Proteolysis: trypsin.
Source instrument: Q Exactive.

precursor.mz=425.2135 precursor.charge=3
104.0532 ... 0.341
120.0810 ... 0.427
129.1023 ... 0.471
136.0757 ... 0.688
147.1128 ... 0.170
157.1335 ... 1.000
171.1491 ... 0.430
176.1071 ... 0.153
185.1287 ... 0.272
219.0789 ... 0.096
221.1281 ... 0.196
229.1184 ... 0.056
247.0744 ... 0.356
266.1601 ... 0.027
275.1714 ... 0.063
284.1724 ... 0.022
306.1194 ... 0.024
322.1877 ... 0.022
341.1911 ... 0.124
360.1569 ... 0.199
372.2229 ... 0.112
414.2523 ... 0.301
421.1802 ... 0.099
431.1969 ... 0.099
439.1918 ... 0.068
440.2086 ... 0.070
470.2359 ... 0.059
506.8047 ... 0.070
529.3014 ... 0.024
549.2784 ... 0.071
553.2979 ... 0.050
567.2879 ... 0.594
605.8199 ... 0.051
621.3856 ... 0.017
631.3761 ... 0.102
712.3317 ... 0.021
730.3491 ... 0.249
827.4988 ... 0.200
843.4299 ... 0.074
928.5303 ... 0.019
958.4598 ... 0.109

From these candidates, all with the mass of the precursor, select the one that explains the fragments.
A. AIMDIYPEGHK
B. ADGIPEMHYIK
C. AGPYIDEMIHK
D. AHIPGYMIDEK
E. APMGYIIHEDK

The answer is A.

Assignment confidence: confident, 99%
Annotation:
* 147.1128 = y1
* 284.1724 = y2
* 341.1911 = y3
* 470.2359 = y4
* 567.2879 = y5
* 730.3491 = y6
* 843.4299 = y7
* 958.4598 = y8
* 185.1287 = b2
* 431.1969 = b4
* 129.1023 = y1-H2O
* 266.1601 = y2-H2O
* 549.2784 = y5-H2O
* 712.3317 = y6-H2O
* 157.1335 = a2
* 219.0789 = internal MD-CO
* 229.1184 = internal DI
* 247.0744 = internal MD
* 360.1569 = internal IMD
* 421.1802 = internal PEGH
* 104.0532 = immonium M
* 136.0757 = immonium Y